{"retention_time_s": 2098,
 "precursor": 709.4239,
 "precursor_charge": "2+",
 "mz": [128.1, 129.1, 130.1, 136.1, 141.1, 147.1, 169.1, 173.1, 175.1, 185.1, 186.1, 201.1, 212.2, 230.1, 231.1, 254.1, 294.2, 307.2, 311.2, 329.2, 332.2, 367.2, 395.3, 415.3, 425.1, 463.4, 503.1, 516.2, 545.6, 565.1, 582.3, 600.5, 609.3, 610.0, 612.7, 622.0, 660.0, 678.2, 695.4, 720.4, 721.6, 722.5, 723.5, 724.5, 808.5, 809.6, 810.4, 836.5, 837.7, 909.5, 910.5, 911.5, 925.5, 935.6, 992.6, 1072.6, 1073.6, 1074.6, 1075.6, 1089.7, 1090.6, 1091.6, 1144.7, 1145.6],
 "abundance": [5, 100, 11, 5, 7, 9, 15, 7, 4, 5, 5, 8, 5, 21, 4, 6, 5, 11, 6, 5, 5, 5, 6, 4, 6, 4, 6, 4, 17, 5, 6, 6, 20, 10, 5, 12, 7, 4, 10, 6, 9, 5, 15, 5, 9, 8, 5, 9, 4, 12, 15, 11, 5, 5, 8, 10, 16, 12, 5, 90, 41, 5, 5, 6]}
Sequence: VTKPGVITNITFK
Confidence in the match: secure
Other candidates: none close
Mods: none
Elemental formula: C66H112N16O18
Theoretical neutral mass: 1416.8341 Da
Explained intensity: 59%
Bond coverage: 11 of 12
Protein: Cellulosome anchoring protein cohesin region (Ccel_0733, B8I7V5)
Protein positions: 178-190
Precursor neutral mass: 1416.833 Da
Specificity: one end was not made by the enzyme
Annotated peaks: 147.1 y1, 294.2 y2, 395.3 y3, 723.5 y6, 836.5 y7, 935.6 y8, 992.6 y9, 1089.7 y10, 545.6 y10(2+), 609.3 y11(2+), 660.0 y12(2+), 201.1 b2, 329.2 b3, 582.3 b6, 695.4 b7, 910.5 b9, 129.1 y1-H2O, 1072.6 y10-NH3, 311.2 b3-H2O, 173.1 a2, 724.5 y6 M+1, 837.7 y7 M+1, 911.5 b9 M+1, 1090.6 y10 M+1

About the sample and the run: Experimental condition: organism: Ruminiclostridium cellulolyticum + Desulfovibrio vulgaris + Methanospirillum hungatei + Methanosaeta concilii; strain: H10 + Hildenborough + JF-1 + GP6; material: cells (quad-culture cell pellet); medium: modified VM medium with 10 g/L cellulose. Digestion was done with trypsin. The peptide ions were fragmented by HCD; the mass spectrometer was LTQ Orbitrap Elite. Fragment masses are of low resolution, good to about 0.5 m/z.